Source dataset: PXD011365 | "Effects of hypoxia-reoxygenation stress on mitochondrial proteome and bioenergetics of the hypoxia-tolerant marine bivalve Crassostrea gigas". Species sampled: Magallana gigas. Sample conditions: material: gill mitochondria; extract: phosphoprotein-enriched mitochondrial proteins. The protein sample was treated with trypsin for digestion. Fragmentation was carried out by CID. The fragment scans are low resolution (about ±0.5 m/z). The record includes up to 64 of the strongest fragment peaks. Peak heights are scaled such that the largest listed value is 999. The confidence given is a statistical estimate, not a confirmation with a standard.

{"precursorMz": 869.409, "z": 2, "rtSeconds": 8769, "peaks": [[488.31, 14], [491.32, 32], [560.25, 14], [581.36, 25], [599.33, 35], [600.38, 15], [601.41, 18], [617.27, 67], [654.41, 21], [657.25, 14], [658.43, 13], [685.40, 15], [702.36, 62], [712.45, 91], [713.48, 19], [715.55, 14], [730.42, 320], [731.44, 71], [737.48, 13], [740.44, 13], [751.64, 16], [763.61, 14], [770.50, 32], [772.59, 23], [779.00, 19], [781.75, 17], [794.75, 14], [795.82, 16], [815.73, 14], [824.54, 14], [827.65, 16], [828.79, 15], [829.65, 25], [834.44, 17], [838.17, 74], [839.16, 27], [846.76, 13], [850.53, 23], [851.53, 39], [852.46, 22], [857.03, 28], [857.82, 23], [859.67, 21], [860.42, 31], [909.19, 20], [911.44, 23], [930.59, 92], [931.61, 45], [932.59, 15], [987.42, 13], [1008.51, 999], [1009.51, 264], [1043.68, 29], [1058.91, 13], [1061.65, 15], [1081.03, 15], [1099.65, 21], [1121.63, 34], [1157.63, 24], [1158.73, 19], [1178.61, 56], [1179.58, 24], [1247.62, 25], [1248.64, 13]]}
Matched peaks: 1008.51 is y9, 730.42 is b7, 1009.51 is y9 isotope, 712.45 is b7-H2O, 731.44 is b7 isotope, 617.27 is b6, 702.36 is a7, 1178.61 is y11, 599.33 is b6-H2O, 1121.63 is y10, 491.32 is y5, 860.42 is prec-H2O(2+), 1247.62 is b11, 1179.58 is y11 isotope, 911.44 is y8, 713.48 is b7-H2O isotope, 600.38 is b6-H2O isotope, 1248.64 is b11 isotope
Possible identities:
1. ALEDMGIPC[+57.0215]FLGGMAR [very likely]
PTMs: carbamidomethylation on C9; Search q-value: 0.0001